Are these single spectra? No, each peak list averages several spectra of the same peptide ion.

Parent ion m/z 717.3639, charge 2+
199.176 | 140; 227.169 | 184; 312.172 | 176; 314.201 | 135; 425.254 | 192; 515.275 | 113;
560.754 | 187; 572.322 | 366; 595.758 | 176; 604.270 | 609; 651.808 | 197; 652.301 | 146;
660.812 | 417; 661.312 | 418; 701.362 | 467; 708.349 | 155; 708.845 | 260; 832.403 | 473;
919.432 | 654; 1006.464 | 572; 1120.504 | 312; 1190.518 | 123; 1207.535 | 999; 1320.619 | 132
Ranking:
1. ILSNSSMEFLHR (0.99)
Elemental formula: C62H100N18O19S; Monoisotopic mass: 1432.7133 Da; Intensity explained: 100%; Bond coverage: 10 of 11
Annotation:
312.172  y2
425.254  y3
572.322  y4
701.362  y5
832.403  y6
919.432  y7
1006.464  y8
1120.504  y9
560.754  y9 2+
1207.535  y10
604.270  y10 2+
1320.619  y11
660.812  y11 2+
227.169  b2
314.201  b3
515.275  b5
1190.518  y10-NH3
595.758  y10-NH3 2+
651.808  y11-H2O 2+
652.301  y11-NH3 2+
199.176  a2
708.349  p-H2O 2+
708.845  p-NH3 2+
661.312  y11 2+ isotope

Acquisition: Origin (species): Zea mays. The experiment used CID for fragmentation.